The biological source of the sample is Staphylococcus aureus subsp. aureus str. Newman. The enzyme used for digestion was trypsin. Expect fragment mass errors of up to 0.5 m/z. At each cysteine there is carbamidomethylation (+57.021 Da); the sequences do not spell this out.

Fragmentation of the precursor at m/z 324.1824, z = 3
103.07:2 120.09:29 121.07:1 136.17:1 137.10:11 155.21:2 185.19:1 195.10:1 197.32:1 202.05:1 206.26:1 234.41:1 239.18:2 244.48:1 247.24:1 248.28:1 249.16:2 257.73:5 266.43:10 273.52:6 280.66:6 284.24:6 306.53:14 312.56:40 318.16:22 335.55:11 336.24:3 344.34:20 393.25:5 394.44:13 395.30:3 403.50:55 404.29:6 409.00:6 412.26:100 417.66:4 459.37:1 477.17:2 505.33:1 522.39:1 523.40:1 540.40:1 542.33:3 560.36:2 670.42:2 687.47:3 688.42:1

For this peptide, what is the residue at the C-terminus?
It is lysine (K).

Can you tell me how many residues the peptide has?
7 residues in total.

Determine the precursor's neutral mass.
Applying (m/z − 1.00728) × 3 yields 969.525 Da.

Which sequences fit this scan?
* FK(+8)FEQQK(+8) - 99%

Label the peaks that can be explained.
| m/z | ion |
|---|---|
| 412.26 | y6++ |
| 403.50 | a3 or y6-H2O++ |
| 120.09 | immonium F |
| 318.16 | prec-H2O+++ |
| 344.34 | y5++ |
| 137.10 | y1-H2O |
| 284.24 | b2 |
| 409.00 | b6++ |
| 280.66 | b4++ |
| 393.25 | y3-H2O |
| 542.33 | b4-H2O |
| 687.47 | y5 |